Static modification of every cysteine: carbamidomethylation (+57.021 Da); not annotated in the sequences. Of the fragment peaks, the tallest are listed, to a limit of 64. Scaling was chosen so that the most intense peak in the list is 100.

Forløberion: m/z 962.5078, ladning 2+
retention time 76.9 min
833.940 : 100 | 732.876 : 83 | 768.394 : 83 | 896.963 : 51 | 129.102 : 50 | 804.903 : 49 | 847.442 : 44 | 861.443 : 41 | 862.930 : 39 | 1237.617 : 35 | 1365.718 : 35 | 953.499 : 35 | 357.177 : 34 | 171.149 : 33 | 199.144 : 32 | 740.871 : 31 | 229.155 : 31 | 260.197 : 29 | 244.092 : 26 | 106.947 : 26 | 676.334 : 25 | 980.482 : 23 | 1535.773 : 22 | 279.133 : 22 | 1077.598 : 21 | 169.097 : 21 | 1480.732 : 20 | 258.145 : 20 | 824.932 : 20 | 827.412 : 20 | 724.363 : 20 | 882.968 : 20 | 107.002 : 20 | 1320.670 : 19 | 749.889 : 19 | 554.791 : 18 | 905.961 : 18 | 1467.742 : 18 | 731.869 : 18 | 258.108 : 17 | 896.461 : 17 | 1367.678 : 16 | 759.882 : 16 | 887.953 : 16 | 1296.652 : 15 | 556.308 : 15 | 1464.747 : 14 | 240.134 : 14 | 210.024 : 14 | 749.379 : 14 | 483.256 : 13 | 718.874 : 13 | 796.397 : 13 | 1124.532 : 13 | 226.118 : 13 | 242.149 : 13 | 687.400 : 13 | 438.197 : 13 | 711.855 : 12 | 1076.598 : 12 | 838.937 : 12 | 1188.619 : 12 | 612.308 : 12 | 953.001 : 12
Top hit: SGLPAGPDREGSLKDQLAL - very high
Modified residues: none
Elemental formula: C82H138N24O29
Calculated monoisotopic mass: 1923.0062 Da
Explained intensity: 40%
Bonds covered: 11 of 18
Organism: Homo sapiens
Observed mass: 1923.001 Da
Explained peaks:
833.940	y16++
896.963	b18++
804.903	b16++
861.443	b17++
1237.617	b13
1365.718	b14
953.499	p-H2O++
357.177	internal DQL
740.871	b15++
980.482	b10
1480.732	b15
258.145	b3
824.932	y16-H2O++
749.889	y14++
731.869	b15-H2O++
887.953	b18-H2O++
240.134	b3-H2O
483.256	b6
796.397	b16-NH3++
1124.532	b12
226.118	internal PAG
687.400	y6
438.197	internal PAGPD

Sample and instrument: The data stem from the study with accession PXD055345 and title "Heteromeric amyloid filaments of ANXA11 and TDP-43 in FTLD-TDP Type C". Species of origin: Homo sapiens. Experimental condition: material: prefrontal cortex, sarkosyl-insoluble filament extract; clinical group: FTLD-TDP type C; extract: sarkosyl-insoluble, chymotrypsin digest; fraction: 3. Proteins were subjected to digestion with chymotrypsin. The fragmentation method was HCD, and the measurements were made on Q Exactive Plus.